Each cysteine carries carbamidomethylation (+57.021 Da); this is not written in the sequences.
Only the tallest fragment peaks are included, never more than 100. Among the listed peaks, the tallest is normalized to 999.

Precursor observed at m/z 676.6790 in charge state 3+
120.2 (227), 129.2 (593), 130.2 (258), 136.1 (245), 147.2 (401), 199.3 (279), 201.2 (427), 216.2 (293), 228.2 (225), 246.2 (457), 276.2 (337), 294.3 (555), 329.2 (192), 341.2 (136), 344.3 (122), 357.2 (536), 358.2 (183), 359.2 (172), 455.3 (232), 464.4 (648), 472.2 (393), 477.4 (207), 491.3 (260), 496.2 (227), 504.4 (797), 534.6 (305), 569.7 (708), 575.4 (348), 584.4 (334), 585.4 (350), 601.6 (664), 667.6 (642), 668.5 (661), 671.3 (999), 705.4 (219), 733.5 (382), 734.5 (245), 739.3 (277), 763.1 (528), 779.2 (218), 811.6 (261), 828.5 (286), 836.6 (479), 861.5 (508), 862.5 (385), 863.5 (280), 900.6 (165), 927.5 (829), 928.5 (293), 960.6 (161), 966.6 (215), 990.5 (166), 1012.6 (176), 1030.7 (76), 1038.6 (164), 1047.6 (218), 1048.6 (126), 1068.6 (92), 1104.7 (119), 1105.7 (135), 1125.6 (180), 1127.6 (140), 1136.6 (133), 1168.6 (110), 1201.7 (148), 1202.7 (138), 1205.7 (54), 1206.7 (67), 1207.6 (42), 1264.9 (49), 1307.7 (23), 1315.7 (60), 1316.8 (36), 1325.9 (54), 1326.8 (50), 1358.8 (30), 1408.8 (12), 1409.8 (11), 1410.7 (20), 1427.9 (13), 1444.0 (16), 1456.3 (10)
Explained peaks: y1 +K = 147.2; y2 +F = 294.3; y4 +PI = 504.4; y7 +NQD = 861.5; y8 +V = 960.6; y9 +S = 1047.6; y10 +G = 1104.7; y11 +P = 1201.7; y11 2+ = 601.6; y12 +N = 1315.7; y13 +K = 1444.0; y14 2+ +I = 779.2; y15 2+ +D = 836.6; y16 2+ +Q = 900.6; b2 +(ac)-WQ = 357.2; b3 +D = 472.2; b4 +I = 585.4; b8 2+ = 491.3; b9 +S = 1068.6; b9 2+ = 534.6; b10 2+ +V = 584.4; b12 +NQ = 1409.8; b12 2+ = 705.4; b13 2+ +D = 763.1; b14 2+ +P = 811.6; y1-H2O = 129.2; y2-H2O = 276.2; y9-NH3 = 1030.7; b3-NH3 = 455.3; b10-H2O 2+ = 575.4; a1 = 201.2; a2 = 329.2; imm F = 120.2; b2 13C = 358.2; y9 13C = 1048.6; y11 13C = 1202.7; y12 13C = 1316.8
Sequences that fit:
- (ac)-WQDIKNPGSVNQDPIFK (prob. 0.90)
Modifications: acetylation on the N-terminus
Chemical formula: C92H138N24O28
Error: +1.9 ppm
Backbone bonds with an ion: 15 of 16
Observed mass: 2027.015 Da
Order taken from the database: N11-Q12

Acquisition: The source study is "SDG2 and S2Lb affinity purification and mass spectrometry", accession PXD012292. This one is from Arabidopsis thaliana. Sample details: material: seedlings; time: 10 days old. Peptides were generated by digestion with trypsin. Instrument | Orbitrap Fusion. Fragment m/z values are accurate only to about 0.5.